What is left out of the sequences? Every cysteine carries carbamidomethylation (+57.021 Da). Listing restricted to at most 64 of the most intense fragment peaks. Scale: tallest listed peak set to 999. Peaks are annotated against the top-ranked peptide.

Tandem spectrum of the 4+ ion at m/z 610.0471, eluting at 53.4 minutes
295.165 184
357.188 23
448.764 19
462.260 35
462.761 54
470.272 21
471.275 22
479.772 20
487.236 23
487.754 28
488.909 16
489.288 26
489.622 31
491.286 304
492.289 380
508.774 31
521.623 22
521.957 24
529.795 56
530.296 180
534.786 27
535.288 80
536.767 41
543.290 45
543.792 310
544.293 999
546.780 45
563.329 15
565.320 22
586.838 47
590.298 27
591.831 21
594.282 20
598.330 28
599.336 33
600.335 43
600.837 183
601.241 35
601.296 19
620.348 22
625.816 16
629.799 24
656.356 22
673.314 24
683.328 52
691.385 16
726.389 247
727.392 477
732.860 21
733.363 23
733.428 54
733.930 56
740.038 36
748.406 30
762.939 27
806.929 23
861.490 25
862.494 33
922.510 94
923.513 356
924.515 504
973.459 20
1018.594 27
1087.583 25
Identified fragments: y9(2+) at 546.780 | y10(2+) at 590.298 | y11(2+) at 625.816 | y12(2+) at 683.328 | y13(2+) at 732.860 | y13(3+) at 488.909 | b9 at 973.459 | b9(2+) at 487.236 | b10(2+) at 536.767 | b11(2+) at 594.282 | b12(2+) at 629.799 | b13(2+) at 673.314 | y6-NH3 at 733.363
Proposed peptide: DTDVDRSAIVDASGREINSNRF
Match confidence: 60%
Neutral mass: 2436.159 Da

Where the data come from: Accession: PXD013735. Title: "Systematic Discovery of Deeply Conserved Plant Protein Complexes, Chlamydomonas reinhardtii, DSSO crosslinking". Sample from Chlamydomonas reinhardtii. Protein digestion was performed with chymotrypsin. These are CID spectra acquired on Orbitrap Fusion Lumos.